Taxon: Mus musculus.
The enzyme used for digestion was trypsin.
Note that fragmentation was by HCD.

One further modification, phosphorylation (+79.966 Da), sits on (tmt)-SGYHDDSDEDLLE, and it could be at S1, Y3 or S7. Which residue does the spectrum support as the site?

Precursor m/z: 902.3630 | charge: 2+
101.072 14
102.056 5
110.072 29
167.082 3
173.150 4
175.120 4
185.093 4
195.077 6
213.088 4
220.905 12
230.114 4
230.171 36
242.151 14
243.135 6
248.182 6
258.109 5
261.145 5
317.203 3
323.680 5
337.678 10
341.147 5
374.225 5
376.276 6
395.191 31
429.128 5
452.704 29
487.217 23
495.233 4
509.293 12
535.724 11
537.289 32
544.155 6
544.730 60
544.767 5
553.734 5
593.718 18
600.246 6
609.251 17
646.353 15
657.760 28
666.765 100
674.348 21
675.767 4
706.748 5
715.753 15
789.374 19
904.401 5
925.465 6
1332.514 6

The signal assigned to b6²⁺ at 452.704, b3 at 537.289 and b4 at 674.348 is compatible with S7 and not with Y3. It is S7, and not S1, that fits b6²⁺ at 452.704, b3 at 537.289 and b4 at 674.348. The residue carrying it is S7: (tmt)-SGYHDDS(ph)DEDLLE.

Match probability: 0.99
Annotated peaks: 261.145 y2 +LE | 317.203 b1 +(tmt)-S | 374.225 b2 +G | 537.289 b3 +Y | 674.348 b4 +H | 789.374 b5 +D | 904.401 b6 +D | 452.704 b6²⁺ | 593.718 b8²⁺ +S(ph)D | 715.753 b10²⁺ +ED | 243.135 y2-H2O | 487.217 b7-H3PO4²⁺ | 544.730 b8-H3PO4²⁺ | 609.251 b9-H3PO4²⁺ | 1332.514 b10-H3PO4 | 666.765 b10-H3PO4²⁺ | 706.748 b10-H2O²⁺ | 509.293 a3 | 646.353 a4 | 102.056 immonium E | 110.072 immonium H | 230.171 cleaved tag